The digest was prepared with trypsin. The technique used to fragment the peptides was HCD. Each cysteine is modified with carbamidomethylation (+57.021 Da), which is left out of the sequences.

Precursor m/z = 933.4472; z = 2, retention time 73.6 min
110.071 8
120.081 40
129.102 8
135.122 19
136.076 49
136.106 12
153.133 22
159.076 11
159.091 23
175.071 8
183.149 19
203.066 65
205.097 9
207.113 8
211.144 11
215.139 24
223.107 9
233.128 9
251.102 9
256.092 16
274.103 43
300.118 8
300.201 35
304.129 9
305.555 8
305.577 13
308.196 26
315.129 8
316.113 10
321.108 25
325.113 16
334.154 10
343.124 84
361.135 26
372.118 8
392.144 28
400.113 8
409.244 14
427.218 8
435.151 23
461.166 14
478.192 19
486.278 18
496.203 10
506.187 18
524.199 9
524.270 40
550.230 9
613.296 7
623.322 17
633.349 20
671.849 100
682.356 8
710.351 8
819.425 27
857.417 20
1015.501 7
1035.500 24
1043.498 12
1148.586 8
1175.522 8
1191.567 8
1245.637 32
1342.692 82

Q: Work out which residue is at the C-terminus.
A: That is lysine (K).

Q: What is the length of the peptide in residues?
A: Residue count: 15.

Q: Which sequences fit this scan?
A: SDASYPPITDWFWFK[+6.0201] (firm, 99%)

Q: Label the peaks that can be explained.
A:
ion	m/z
y10++	671.85
b4-H2O	343.12
y10	1342.69
b2	203.07
imm Y	136.08
b3	274.10
imm F	120.08
PPITD internal	524.27
y2	300.20
y9	1245.64
y5	819.43
b4	361.14
PPI internal	308.20
y7	1035.50
IT internal	215.14
imm W	159.09
y1	153.13
y4	633.35
y1-H2O	135.12
PI-CO internal	183.15
b5-H2O	506.19
y3	486.28
y9++	623.32
b3-H2O	256.09
PPIT internal	409.24
y1-NH3	136.11
AS internal	159.08
PI internal	211.14
WF internal	334.15
a5	496.20
b5	524.20
SY internal	251.10
SY-CO internal	223.11
TDWF internal	550.23
PPITDW internal	710.35
y8	1148.59
a2	175.07
PITD internal	427.22
PITDW internal	613.30

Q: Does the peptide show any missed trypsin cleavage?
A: None present.